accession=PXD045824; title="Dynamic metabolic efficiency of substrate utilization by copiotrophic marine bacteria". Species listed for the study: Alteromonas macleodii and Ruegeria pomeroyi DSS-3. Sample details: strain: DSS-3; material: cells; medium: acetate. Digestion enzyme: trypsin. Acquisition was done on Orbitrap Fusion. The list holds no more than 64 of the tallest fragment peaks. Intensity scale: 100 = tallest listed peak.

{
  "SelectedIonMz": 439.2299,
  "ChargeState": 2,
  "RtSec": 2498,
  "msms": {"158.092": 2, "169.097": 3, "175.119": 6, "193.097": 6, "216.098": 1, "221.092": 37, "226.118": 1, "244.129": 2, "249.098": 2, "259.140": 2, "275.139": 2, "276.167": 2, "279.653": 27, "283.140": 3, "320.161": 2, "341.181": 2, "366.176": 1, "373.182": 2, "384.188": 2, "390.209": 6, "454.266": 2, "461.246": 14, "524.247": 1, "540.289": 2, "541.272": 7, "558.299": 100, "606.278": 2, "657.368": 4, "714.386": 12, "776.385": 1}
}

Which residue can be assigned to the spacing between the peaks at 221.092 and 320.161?
gap=99.069; residue=valine (V); residue mass=99.068

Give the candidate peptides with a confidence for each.
YGVPANTR
Assignment confidence: very strong
Also possible: n/a

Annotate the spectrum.
158.092: y1-NH3, 169.097: int PA, 175.119: y1, 193.097: a2, 216.098: int NT, 221.092: b2, 259.140: y2-NH3, 276.167: y2, 279.653: y5²⁺, 283.140: int PAN, 320.161: b3, 373.182: y3-NH3, 384.188: int PANT, 390.209: y3, 461.246: y4, 540.289: y5-H2O, 541.272: y5-NH3, 558.299: y5, 657.368: y6, 714.386: y7

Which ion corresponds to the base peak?
m/z: 558.299 | Ion: y5 | Description: the last 5 residues (PANTR), charge 1+

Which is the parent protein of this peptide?
Uncharacterized protein (SPO3372, Q5LN40, Ruegeria pomeroyi), residues 122 to 129.